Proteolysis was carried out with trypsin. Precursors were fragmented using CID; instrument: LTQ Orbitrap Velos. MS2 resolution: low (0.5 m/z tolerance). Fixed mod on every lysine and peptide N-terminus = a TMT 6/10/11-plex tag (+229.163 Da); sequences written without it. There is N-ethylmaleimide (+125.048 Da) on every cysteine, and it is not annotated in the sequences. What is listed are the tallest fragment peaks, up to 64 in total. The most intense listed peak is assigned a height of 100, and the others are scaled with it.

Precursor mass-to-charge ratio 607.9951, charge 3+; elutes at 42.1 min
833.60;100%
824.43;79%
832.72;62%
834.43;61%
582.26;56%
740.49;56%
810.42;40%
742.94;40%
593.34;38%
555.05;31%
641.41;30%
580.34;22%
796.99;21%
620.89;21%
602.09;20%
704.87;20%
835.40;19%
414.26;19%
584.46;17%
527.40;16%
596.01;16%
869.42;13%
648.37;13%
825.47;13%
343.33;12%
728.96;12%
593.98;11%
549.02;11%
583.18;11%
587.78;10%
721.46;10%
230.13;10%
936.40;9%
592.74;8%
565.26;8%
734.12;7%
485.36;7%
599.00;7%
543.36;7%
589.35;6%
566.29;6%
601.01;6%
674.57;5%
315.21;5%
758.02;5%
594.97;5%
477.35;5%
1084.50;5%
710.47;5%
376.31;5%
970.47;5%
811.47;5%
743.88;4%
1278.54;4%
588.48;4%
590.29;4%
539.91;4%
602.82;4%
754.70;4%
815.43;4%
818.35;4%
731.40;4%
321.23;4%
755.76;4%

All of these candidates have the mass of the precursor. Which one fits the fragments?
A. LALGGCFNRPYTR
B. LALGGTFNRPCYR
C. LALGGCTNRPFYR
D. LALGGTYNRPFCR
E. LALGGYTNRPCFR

Candidate C. b and y ions matched: 11 for A, 12 for B, 17 for C, 12 for D and 10 for E.

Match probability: 0.99
Labelled peaks: 485.36 [y3], 582.26 [y4], 648.37 [y10 2+], 704.87 [y11 2+], 740.49 [y12 2+], 343.33 [b1], 414.26 [b2], 527.40 [b3], 584.46 [b4], 641.41 [b5], 869.42 [b6], 970.47 [b7], 1084.50 [b8], 620.89 [b9 2+], 742.94 [b11 2+], 824.43 [b12 2+], 565.26 [y4-NH3], 721.46 [y5-NH3], 1278.54 [y10-NH3], 731.40 [y12-H2O 2+], 815.43 [b12-H2O 2+], 315.21 [a1], 602.09 [p-H2O 3+], 583.18 [y4 isotope]